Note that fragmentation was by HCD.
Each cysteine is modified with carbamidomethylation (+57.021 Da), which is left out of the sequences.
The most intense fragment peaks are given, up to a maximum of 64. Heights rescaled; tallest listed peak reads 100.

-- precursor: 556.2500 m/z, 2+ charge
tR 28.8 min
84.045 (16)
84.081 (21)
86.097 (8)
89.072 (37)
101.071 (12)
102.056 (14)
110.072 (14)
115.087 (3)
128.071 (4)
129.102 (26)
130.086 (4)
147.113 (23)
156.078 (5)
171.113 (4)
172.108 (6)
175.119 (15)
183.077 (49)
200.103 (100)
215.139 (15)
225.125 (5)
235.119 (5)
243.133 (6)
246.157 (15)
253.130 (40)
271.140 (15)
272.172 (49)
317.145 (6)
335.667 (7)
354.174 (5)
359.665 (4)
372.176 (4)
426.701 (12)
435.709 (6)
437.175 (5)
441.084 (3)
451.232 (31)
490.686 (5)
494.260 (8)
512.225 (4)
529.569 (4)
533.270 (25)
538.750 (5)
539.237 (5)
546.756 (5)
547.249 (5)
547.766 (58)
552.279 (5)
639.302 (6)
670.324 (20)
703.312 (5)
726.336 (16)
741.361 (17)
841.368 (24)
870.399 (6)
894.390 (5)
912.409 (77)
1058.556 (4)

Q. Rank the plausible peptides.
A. AQADSSTPTPH [fairly confident]

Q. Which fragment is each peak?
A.
| m/z | ion |
|---|---|
| 156.08 | y(1) +H |
| 253.13 | y(2) +P |
| 354.17 | y(3) +T |
| 451.23 | y(4) +P |
| 552.28 | y(5) +T |
| 639.30 | y(6) +S |
| 726.34 | y(7) +S |
| 841.37 | y(8) +D |
| 912.41 | y(9) +A |
| 200.10 | b(2) +AQ |
| 271.14 | b(3) +A |
| 235.12 | y(2)-H2O |
| 894.39 | y(9)-H2O |
| 512.23 | y(10)-NH3++ |
| 183.08 | b(2)-NH3 |
| 172.11 | a(2) |
| 547.25 | precursor-H2O++ |
| 84.05 | immonium Q-NH3 |
| 101.07 | immonium Q |
| 110.07 | immonium H |

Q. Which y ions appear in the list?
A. y1, y2, y3, y4, y5, y6, y7, y8 and y9.

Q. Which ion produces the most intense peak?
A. The ion observed at m/z 200.103 is b(2). It represents the first 2 residues (AQ), charge 1+.